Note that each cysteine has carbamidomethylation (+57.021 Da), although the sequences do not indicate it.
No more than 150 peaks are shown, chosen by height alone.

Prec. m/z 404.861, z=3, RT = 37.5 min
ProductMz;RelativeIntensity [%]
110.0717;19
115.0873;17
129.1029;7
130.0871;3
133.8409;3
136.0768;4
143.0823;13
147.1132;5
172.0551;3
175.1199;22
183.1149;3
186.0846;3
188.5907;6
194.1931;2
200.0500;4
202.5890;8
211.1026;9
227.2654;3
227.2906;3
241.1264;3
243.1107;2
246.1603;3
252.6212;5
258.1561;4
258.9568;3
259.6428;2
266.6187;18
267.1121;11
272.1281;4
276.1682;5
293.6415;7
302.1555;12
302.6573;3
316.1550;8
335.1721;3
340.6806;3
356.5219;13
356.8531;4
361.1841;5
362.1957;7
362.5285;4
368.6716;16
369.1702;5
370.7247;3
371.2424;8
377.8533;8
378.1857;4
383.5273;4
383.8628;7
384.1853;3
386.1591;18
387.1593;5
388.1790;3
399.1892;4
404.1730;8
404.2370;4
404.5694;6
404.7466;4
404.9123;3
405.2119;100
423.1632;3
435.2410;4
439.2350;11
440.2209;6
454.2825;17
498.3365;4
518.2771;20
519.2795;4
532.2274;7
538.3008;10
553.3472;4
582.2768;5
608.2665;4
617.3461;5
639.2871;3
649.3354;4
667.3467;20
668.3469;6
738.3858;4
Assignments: y1 (175.1199); y3 (435.2410); y4 (582.2768); b2 (267.1121); b3++ (202.5890); b4 (532.2274); b4++ (266.6187); b5++ (316.1550); y2-CH4SO (258.1561); y3-CH4SO (371.2424); y4-CH4SO (518.2771); y5-CH4SO (617.3461); b3-H2O (386.1591); precursor-CH4SO+++ (383.5273); precursor-NH3+++ (399.1892); imm H (110.0717); b3-H2O isotope (387.1593); y4-CH4SO isotope (519.2795)
Ranked matches:
#1 HEHQVM(+15.99)LM(+15.99)R, probability 0.99
Modified residues: oxidation on M6 and oxidation on M8
Explained intensity: 28%
Cleavages seen: 6 of 8
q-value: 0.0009
Source protein: Non-POU domain-containing octamer-binding protein (NONO, Q15233)
Precursor neutral mass: 1211.561 Da

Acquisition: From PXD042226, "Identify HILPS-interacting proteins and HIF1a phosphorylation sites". The sample comes from Homo sapiens. Recorded for this sample: material: RNA pull-down eluate; treatment: bait: biotinylated sense HILPS RNA. enzyme=trypsin. Which instrument and fragmentation? Q Exactive and HCD.